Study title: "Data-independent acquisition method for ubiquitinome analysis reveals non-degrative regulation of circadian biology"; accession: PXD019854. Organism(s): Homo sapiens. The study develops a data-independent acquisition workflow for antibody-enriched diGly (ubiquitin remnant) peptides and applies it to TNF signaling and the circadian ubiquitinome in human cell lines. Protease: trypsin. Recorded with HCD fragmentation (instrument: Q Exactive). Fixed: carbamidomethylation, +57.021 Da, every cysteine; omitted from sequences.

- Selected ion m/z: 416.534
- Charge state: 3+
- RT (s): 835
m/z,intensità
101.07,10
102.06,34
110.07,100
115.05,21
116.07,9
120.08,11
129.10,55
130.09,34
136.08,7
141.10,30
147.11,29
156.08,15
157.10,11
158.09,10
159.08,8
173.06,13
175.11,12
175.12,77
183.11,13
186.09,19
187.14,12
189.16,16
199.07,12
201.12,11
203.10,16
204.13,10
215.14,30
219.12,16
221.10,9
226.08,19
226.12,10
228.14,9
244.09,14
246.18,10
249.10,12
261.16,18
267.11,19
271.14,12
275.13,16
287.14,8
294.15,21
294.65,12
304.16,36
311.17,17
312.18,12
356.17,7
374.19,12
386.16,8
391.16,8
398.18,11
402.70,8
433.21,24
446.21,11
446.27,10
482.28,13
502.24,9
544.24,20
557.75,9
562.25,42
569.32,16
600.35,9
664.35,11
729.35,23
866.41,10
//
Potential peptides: {"ENISK[GG]EEER": 0.99}
Modified residues: a diglycine remnant of ubiquitin on K5; Molecular formula: C49H82N16O22; Explained intensity: 26%; Cleavages seen: 7 of 8; Source protein: Iron-sulfur clusters transporter ABCB7, mitochondrial (ABCB7, O75027); Location: 725-733; Stretches of unproven order: E1-N2
Explained peaks: 102.06 is a1; 158.09 is y1-NH3; 175.12 is y1; 226.08 is b2-H2O; 244.09 is b2; 287.14 is y2-NH3; 304.16 is y2; 402.70 is y5++; 433.21 is y3; 446.21 is y6++; 544.24 is y4-H2O; 562.25 is y4